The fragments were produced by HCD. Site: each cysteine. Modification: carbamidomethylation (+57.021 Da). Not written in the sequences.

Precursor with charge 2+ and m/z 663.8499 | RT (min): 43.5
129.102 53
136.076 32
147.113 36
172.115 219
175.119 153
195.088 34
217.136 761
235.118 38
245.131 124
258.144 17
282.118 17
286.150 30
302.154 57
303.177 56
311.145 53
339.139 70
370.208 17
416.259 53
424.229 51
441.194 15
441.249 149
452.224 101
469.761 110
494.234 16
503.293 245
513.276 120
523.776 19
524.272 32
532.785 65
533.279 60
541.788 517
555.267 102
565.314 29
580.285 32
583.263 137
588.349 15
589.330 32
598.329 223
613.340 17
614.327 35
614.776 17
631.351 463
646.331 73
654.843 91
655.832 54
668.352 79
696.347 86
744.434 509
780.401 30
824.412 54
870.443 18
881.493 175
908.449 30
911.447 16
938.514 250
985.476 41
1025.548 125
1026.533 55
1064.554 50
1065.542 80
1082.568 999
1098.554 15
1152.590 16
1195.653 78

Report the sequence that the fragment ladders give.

Neutral mass 1325.685 Da (precursor m/z 663.8499, 2+).

y ladder, starting at 19.018 for water plus a proton, read from the C-terminus:
y1 175.119: +156.101 = R
y2 303.177: +128.058 = Q
y3 416.259: +113.082 = L/I
y4 503.293: +87.034 = S
y5 631.351: +128.058 = Q
y6 744.434: +113.083 = L/I
y7 881.493: +137.059 = H
y8 938.514: +57.021 = G
y9 1025.548: +87.034 = S
y10 1082.568: +57.020 = G
y11 1195.653: +113.085 = L/I
Intact peptide (MH+) less the final y ion: 131.04 = M

The b ions, taken from the N-terminus, build up from a proton (1.007):
b2 245.131: +244.124 = maybe F + P, or L/I + M; order not shown
b3 302.154: +57.023 = G
b? 583.263: +281.109 = an unread stretch
b? 696.347: +113.084 = L/I
b? 824.412: +128.065 = Q
b? 1152.590: +328.178 = an unread stretch
Mass difference, last b ion to MH+ minus H2O: 156.09 = R

The match is the peptide MIGSGHLQSLQR. Its calculated mass is 1325.687 Da. The masses do not tell L from I, so that choice is not read from the ladders.

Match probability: 0.99
What each peak is: 175.119 is y1, 195.088 is int. GH, 217.136 is a2, 245.131 is b2, 258.144 is int. IGS, 282.118 is int. SGH, 286.150 is y2-NH3, 302.154 is b3, 303.177 is y2, 339.139 is int. GSGH, 416.259 is y3, 441.249 is y7++, 469.761 is y8++, 503.293 is y4, 513.276 is y9++, 532.785 is y10-H2O++, 533.279 is y10-NH3++, 541.788 is y10++, 555.267 is a6, 583.263 is b6, 589.330 is y11-H2O++, 598.329 is y11++, 613.340 is y5-H2O, 614.327 is y5-NH3, 631.351 is y5, 654.843 is prec-H2O++, 668.352 is a7, 696.347 is b7, 744.434 is y6, 824.412 is b8, 881.493 is y7, 938.514 is y8, 1025.548 is y9, 1064.554 is y10-H2O, 1065.542 is y10-NH3, 1082.568 is y10, 1152.590 is b11, 1195.653 is y11